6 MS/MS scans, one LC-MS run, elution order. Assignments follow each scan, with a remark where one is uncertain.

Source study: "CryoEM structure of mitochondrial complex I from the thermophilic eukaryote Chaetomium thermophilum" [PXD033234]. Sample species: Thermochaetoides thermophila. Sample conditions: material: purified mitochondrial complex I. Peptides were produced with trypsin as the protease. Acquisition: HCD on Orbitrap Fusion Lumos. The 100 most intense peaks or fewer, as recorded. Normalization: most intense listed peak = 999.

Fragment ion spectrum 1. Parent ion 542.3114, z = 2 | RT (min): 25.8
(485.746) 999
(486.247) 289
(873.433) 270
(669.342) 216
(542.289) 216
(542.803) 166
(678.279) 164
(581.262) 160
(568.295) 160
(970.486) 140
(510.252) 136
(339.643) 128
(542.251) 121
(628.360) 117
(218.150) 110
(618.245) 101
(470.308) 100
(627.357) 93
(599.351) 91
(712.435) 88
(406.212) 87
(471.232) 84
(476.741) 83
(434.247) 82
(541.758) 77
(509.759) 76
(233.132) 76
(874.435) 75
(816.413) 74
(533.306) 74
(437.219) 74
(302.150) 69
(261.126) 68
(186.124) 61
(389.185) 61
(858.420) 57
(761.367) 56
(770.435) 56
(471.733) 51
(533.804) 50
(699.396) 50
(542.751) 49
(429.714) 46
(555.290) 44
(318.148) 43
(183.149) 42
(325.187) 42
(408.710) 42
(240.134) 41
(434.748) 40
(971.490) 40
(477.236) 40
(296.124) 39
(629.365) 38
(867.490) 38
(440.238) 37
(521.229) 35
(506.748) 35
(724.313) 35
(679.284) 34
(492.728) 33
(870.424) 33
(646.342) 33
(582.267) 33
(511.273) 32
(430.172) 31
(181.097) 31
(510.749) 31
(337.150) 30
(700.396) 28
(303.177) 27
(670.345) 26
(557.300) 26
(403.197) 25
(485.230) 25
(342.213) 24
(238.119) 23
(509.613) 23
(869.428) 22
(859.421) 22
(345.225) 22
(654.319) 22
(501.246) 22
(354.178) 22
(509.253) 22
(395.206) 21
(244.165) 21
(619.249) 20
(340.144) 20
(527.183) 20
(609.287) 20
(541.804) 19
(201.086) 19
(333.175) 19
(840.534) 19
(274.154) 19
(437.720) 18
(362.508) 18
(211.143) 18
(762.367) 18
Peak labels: [(354.178, "b3-H2O"), (470.308, "y4"), (533.306, "parent-H2O 2+"), (533.804, "parent-H2O 2+ 13C"), (599.351, "y5"), (712.435, "y6"), (840.534, "y7")]
Match: ENKLEPVVR 90%
Modifications: none; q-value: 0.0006; Source protein: SPX domain-containing protein (CTHT_0008280, G0S006); Protein positions: 409-417
Probable second peptide in the scan: IPGFTGAHQR, charge 2, m/z 542.29; its peaks: b2 211.143, y2 303.177, y3 440.238, y4 511.273, y5 568.295, y6 669.342, y7 816.413, y8 873.433, y9 970.486

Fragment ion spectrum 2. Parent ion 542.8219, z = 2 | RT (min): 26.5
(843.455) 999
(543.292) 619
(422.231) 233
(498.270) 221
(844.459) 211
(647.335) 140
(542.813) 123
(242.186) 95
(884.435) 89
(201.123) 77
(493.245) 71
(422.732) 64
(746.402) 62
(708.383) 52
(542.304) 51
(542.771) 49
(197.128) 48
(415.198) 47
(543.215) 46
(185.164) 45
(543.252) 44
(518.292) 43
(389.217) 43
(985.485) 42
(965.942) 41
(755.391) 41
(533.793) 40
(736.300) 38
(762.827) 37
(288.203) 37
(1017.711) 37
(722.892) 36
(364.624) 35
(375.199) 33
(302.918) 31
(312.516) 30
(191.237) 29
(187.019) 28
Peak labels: [(197.128, "PV internal"), (242.186, "b2"), (288.203, "y2"), (422.231, "y7 2+"), (422.732, "y7 2+ 13C"), (518.292, "y4"), (647.335, "y5"), (746.402, "y6"), (843.455, "y7"), (844.459, "y7 13C")]
Match: LKPVETELR 99%
Modifications: none; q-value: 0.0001; Source protein: GOLD domain-containing protein (CTHT_0051870, G0SDI1); Protein positions: 145-153

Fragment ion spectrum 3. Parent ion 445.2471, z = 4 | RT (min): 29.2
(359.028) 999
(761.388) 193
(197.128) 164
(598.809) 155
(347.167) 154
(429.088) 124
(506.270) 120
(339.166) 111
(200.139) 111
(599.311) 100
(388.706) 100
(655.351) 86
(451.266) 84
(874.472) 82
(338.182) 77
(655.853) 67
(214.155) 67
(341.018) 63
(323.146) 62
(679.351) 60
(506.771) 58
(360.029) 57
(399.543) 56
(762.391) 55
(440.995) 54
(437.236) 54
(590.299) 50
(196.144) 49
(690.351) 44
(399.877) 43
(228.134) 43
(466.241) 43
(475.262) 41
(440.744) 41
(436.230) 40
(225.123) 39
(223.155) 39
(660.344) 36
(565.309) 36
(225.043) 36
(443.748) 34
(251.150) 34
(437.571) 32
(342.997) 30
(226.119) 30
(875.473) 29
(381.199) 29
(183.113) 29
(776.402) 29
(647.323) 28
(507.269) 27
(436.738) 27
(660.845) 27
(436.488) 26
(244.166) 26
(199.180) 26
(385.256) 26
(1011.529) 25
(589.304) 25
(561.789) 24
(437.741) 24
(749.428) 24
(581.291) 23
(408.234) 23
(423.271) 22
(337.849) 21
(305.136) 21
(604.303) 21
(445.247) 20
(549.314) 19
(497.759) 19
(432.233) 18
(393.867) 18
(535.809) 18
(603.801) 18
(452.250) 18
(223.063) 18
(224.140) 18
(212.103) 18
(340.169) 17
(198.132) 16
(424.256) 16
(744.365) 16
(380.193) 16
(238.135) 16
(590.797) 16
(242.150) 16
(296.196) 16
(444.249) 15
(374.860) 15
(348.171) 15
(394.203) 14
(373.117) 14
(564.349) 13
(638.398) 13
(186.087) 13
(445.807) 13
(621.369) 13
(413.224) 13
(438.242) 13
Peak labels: [(186.087, "GQ internal"), (200.139, "IN-CO internal"), (214.155, "a2"), (223.155, "HI-CO internal"), (224.140, "b2-H2O"), (225.123, "b2-NH3"), (228.134, "IN internal"), (238.135, "y4 2+"), (242.150, "b2"), (251.150, "HI internal"), (323.146, "GQH internal"), (337.849, "y9 3+"), (338.182, "b3-H2O"), (339.166, "b3-NH3"), (340.169, "b3-NH3 13C"), (347.167, "y3"), (348.171, "y3 13C"), (381.199, "y7 2+"), (399.543, "y11 3+"), (399.877, "y11 3+ 13C"), (436.230, "IGQH internal"), (437.236, "y12 3+"), (437.571, "y12 3+ 13C"), (440.744, "parent-H2O 4+"), (440.995, "parent-H2O 4+ 13C"), (445.247, "parent 4+"), (451.266, "b4-H2O"), (452.250, "b4-NH3"), (475.262, "y4"), (497.759, "y9-NH3 2+"), (506.270, "y9 2+"), (506.771, "y9 2+ 13C"), (507.269, "y9 2+ 13C2"), (535.809, "b10-H2O 2+"), (561.789, "y10-NH3 2+"), (564.349, "b5-H2O"), (589.304, "y5"), (590.299, "y11-NH3 2+"), (590.797, "y11-NH3 2+ 13C"), (598.809, "y11 2+"), (599.311, "y11 2+ 13C"), (621.369, "b6-H2O"), (655.351, "y12 2+"), (655.853, "y12 2+ 13C"), (690.351, "y6"), (744.365, "y7-NH3"), (749.428, "b7-H2O"), (761.388, "y7"), (762.391, "y7 13C"), (874.472, "y8"), (875.473, "y8 13C"), (1011.529, "y9")]
Match: QINLIGQHIATNKGDR 99%
Modifications: none; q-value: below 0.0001; Source protein: AMP-dependent synthetase/ligase domain-containing protein (CTHT_0028540, G0S7R4); Protein positions: 151-166

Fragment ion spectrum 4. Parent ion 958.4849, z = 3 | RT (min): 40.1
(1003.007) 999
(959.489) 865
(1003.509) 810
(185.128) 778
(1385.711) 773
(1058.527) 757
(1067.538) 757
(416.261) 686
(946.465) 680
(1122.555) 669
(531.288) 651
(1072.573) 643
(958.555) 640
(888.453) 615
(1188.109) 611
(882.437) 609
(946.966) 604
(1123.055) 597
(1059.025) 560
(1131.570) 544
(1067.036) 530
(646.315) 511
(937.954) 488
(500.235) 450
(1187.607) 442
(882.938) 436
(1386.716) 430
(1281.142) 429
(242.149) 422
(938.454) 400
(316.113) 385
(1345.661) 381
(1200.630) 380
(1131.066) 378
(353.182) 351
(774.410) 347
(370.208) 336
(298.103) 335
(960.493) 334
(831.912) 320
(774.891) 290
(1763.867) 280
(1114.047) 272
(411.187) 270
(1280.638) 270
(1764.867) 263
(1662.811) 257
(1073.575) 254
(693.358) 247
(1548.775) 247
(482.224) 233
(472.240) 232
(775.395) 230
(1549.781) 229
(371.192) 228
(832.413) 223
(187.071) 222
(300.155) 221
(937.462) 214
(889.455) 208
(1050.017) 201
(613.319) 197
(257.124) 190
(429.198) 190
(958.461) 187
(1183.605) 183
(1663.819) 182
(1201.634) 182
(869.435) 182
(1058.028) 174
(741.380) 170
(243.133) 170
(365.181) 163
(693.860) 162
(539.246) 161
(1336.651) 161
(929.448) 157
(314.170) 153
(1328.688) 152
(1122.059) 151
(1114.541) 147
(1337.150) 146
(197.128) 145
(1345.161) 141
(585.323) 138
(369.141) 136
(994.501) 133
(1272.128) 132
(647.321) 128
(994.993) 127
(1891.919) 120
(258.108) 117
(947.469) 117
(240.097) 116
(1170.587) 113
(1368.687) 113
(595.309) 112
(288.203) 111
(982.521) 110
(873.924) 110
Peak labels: [(185.128, "b2"), (187.071, "EG internal"), (242.149, "LQ internal"), (243.133, "LE internal"), (257.124, "QQ internal"), (288.203, "y2"), (298.103, "EGE-H2O internal"), (300.155, "LEG internal"), (314.170, "b3"), (316.113, "EGE internal"), (353.182, "b4-H2O"), (370.208, "LQQ internal"), (371.192, "b4"), (416.261, "y3"), (429.198, "LEGE internal"), (472.240, "a5"), (482.224, "b5-H2O"), (500.235, "b5"), (531.288, "y4"), (585.323, "a6"), (595.309, "b6-H2O"), (613.319, "b6"), (646.315, "y5"), (647.321, "y5 13C"), (693.358, "y12 2+"), (693.860, "y12 2+ 13C"), (741.380, "b7"), (774.410, "y6"), (774.891, "y13 2+"), (775.395, "y13 2+ 13C"), (831.912, "y14 2+"), (832.413, "y14 2+ 13C"), (869.435, "b8"), (873.924, "y15-NH3 2+"), (882.437, "y15 2+"), (882.938, "y15 2+ 13C"), (888.453, "y7"), (889.455, "y7 13C"), (937.462, "y16-H2O 2+"), (937.954, "y16-NH3 2+"), (938.454, "y16-NH3 2+ 13C"), (946.465, "y16 2+"), (946.966, "y16 2+ 13C"), (947.469, "y16 2+ 13C2"), (982.521, "b9"), (994.501, "y17-NH3 2+"), (1003.007, "y17 2+"), (1003.509, "y17 2+ 13C"), (1058.028, "y18-H2O 2+"), (1058.527, "y18-NH3 2+"), (1059.025, "y18-NH3 2+ 13C"), (1067.036, "y18 2+"), (1067.538, "y18 2+ 13C"), (1072.573, "y9"), (1073.575, "y9 13C"), (1122.059, "y19-H2O 2+"), (1122.555, "y19-NH3 2+"), (1123.055, "y19-NH3 2+ 13C"), (1131.066, "y19 2+"), (1131.570, "y19 2+ 13C"), (1183.605, "y10-NH3"), (1187.607, "y20 2+"), (1188.109, "y20 2+ 13C"), (1200.630, "y10"), (1201.634, "y10 13C"), (1272.128, "y22-NH3 2+"), (1280.638, "y22 2+"), (1281.142, "y22 2+ 13C"), (1328.688, "y11"), (1336.651, "y23-NH3 2+"), (1337.150, "y23-NH3 2+ 13C"), (1345.161, "y23 2+"), (1345.661, "y23 2+ 13C"), (1368.687, "y12-NH3"), (1385.711, "y12"), (1386.716, "y12 13C"), (1548.775, "y13"), (1549.781, "y13 13C"), (1662.811, "y14"), (1663.819, "y14 13C"), (1763.867, "y15"), (1764.867, "y15 13C"), (1891.919, "y16")]
Match: ALEGELQQLQTNYGQQLANKDDQIR 99%
Modifications: none; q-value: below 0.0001; Source protein: Uncharacterized protein (CTHT_0011900, G0S106); Protein positions: 410-434

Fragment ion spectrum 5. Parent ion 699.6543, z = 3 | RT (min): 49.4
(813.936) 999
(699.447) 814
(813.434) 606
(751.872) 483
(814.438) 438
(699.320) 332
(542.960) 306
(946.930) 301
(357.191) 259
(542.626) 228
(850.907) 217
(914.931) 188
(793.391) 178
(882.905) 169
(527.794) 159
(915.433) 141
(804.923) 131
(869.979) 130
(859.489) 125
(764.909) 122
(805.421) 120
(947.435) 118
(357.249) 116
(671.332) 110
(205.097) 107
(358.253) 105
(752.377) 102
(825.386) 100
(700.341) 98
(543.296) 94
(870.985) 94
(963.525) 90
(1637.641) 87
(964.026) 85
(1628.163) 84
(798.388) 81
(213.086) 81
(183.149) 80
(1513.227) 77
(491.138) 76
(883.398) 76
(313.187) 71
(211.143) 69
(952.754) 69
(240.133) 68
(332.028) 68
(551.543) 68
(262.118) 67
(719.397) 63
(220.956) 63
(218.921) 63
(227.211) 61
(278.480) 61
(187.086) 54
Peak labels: [(187.086, "b2-H2O"), (205.097, "b2"), (262.118, "b3"), (527.794, "y9 2+"), (751.872, "y13 2+"), (752.377, "y13 2+ 13C"), (793.391, "y14-CH4SO 2+"), (825.386, "y14 2+"), (850.907, "y15-CH4SO 2+"), (882.905, "y15 2+"), (914.931, "y17-CH4SO 2+"), (915.433, "y17-CH4SO 2+ 13C"), (946.930, "y17 2+"), (947.435, "y17 2+ 13C")]
Match: GFGADM[Oxidation]GFEDVFTAFTGRR 90%
Modifications: oxidation on M6; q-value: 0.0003; Source protein: DnaJ homolog 1, mitochondrial (CTHT_0030270, G0S3Q7); Protein positions: 145-163

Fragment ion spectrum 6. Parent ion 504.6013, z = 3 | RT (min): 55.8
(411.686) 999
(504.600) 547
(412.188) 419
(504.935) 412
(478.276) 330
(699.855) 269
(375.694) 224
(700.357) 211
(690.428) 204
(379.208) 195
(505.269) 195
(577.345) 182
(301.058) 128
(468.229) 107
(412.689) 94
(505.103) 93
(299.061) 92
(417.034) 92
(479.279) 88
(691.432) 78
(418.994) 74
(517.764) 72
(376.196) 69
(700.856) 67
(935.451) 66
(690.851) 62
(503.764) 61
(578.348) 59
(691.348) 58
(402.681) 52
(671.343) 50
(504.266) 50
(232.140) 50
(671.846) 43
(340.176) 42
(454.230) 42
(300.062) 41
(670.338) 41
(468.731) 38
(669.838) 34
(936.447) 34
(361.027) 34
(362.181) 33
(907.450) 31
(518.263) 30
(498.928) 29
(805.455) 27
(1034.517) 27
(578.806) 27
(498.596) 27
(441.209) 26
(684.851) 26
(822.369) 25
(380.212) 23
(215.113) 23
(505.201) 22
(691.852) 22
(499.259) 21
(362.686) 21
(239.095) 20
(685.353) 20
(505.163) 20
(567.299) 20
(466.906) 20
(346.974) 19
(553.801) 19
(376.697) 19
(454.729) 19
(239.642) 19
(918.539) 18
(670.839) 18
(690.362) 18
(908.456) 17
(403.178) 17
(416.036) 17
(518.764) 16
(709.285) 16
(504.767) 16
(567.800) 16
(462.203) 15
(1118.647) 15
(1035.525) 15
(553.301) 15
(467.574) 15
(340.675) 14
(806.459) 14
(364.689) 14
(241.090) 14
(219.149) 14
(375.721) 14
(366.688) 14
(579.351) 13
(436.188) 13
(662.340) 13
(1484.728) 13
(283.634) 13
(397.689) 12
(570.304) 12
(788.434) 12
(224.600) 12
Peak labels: [(215.113, "y2-NH3"), (232.140, "y2"), (239.642, "y4 2+"), (466.906, "y13 3+"), (478.276, "y4"), (479.279, "y4 13C"), (498.596, "parent-H2O 3+"), (498.928, "parent-NH3 3+"), (499.259, "parent-NH3 3+ 13C"), (504.600, "parent 3+"), (504.935, "parent 3+ 13C"), (517.764, "b10 2+"), (518.263, "b10 2+ 13C"), (518.764, "b10 2+ 13C2"), (690.851, "y13-H2O 2+"), (691.348, "y13-H2O 2+ 13C"), (691.852, "y13-H2O 2+ 13C2"), (699.855, "y13 2+"), (700.357, "y13 2+ 13C"), (700.856, "y13 2+ 13C2"), (1034.517, "b10"), (1035.525, "b10 13C")]
Match: LSGIDTAM[Oxidation]KTFVGR 50%; else LSGIDTAM[Oxidation]KTVFGR 5%
The peaks leave doubt about the order of one residue pair.